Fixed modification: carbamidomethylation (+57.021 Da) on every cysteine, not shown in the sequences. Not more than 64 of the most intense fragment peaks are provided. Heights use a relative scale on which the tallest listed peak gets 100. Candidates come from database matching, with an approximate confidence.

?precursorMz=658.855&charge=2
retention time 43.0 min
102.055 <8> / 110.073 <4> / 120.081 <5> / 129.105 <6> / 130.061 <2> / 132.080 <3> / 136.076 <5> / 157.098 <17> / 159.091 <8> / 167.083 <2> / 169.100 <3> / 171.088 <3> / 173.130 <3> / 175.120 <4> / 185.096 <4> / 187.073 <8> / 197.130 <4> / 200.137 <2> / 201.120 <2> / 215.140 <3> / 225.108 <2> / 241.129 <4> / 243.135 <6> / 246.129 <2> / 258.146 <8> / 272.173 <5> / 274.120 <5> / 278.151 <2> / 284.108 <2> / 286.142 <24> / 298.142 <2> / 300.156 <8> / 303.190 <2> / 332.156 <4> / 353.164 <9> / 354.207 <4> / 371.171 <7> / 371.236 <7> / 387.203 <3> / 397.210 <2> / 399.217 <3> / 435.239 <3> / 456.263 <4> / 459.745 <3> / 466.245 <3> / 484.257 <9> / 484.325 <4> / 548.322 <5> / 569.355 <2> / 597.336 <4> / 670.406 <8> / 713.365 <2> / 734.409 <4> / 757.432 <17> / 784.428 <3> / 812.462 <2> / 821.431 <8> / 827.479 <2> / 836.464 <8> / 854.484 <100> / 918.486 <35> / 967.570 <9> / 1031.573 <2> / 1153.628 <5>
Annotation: 175.120 y1 +R; 435.239 y3 +LM(+15.99); 548.322 y4 +L; 734.409 y5 +W; 821.431 y6 +S; 918.486 y7 +P; 459.745 y7^2+; 1031.573 y8 +L; 157.098 b2 +VG; 286.142 b3 +E; 399.217 b4 +L; 484.325 y4-CH4SO; 670.406 y5-CH4SO; 757.432 y6-CH4SO; 854.484 y7-CH4SO; 967.570 y8-CH4SO; 258.146 a3; 300.156 internal-GEL; 353.164 internal-PSW-H2O; 371.171 internal-PSW; 387.203 internal-SWL; 397.210 internal-GELP; 484.257 internal-LPSW; 597.336 internal-PSWLL; 102.055 immonium E; 159.091 immonium W
Putative peptide: VGELPSWLLM(+15.99)R
P(correct): 99%
Modified residues: oxidation on M10
Molecular formula: C60H97N15O16S
Intensity explained: 70%
Bond coverage: 8 of 10
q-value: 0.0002
Neutral mass: 1315.695 Da

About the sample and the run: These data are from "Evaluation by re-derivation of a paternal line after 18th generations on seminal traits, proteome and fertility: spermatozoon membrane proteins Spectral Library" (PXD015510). The analysed material came from Oryctolagus cuniculus cuniculus. Pooled sperm membrane protein extracts resolved by 1D SDS-PAGE, 5 gel slices in-gel trypsin digested; nanoLC C18 30-min gradient on TripleTOF 5600, data-dependent acquisition for SWATH spectral library. Sample details: strain: paternal line R; material: spermatozoa. Proteins were cut into peptides with trypsin. Acquisition instrument: TripleTOF 5600.